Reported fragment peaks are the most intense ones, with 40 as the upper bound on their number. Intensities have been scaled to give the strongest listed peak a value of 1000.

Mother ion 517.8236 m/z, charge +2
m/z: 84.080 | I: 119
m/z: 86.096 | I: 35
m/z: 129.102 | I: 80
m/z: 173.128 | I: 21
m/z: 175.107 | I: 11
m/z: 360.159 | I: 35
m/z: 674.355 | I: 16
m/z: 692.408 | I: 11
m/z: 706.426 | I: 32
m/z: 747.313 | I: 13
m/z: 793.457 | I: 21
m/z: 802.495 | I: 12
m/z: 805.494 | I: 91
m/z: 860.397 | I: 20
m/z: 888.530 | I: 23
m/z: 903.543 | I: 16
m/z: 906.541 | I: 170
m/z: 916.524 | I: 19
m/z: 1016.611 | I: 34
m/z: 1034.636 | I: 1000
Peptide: KTVGRLFTI [very strong, 99%]
Modifications: none
Molecular formula: C48H83N13O12
Monoisotopic mass: 1033.6284 Da
Precursor error: +4.1 ppm
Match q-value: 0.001
Protein match: Protocadherin Fat 4 (FAT4, Q6V0I7)
Residues: 1675-1683
Measured neutral mass: 1033.633 Da
Order not fixed by the main ion series: G4-F7
Fragment ions: 84.08 is imm(K-NH3), 86.10 is imm(L/I), 706.43 is y6, 802.50 is b7, 805.49 is y7, 888.53 is y8-H2O, 903.54 is b8, 906.54 is y8, 1034.64 is prec

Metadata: Sample source (organism): Homo sapiens. Sample details: run type: fraction series; strain: SK-N-MC expressing HLA-A*02:01; material: cells; health: Ewing sarcoma; treatment: untreated; extract: HLA class I peptides (bb7.2 immunoprecipitation); fraction: 6. Proteolytic digestion was not part of the sample preparation. Mass spectrometer used: Orbitrap Fusion.